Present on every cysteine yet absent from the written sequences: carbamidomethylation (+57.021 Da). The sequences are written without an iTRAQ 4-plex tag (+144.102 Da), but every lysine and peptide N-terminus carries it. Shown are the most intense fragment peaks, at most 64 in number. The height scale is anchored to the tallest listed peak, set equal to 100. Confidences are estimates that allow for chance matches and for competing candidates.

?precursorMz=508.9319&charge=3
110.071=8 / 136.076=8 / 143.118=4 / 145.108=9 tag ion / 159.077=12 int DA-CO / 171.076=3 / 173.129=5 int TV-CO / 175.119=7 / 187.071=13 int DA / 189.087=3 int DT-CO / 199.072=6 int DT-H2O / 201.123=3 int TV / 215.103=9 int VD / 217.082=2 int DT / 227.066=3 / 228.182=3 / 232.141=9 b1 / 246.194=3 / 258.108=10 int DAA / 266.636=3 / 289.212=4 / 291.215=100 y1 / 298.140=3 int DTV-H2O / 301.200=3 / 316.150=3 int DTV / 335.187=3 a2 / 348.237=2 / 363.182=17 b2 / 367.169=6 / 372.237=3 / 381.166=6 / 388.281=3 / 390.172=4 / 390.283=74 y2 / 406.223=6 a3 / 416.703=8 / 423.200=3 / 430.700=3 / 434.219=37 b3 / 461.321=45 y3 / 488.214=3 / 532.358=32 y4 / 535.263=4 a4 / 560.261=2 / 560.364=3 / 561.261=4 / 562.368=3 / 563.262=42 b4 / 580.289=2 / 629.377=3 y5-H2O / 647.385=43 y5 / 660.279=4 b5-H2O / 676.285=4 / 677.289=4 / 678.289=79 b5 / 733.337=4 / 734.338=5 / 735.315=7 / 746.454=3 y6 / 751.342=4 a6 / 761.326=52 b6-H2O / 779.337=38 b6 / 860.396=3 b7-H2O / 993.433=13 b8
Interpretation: SMAEDTVDAAVK
Chance of being right: 99%
Mods: only the fixed ones; Formula: C58[13C]6H109N15[15N]2O23S; Calculated monoisotopic mass: 1523.7745 Da; Precursor error: -0.4 ppm; Share of listed intensity explained: 84%; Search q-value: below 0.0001; Observed mass: 1523.774 Da; Residues whose order the peaks leave open: none

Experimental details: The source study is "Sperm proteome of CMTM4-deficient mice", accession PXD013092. The origin of the sample is Mus musculus. Experimental condition: material: sperm; itraq mix: Cmtm4 knockout and wild type. enzyme=trypsin. Measured on Q Exactive.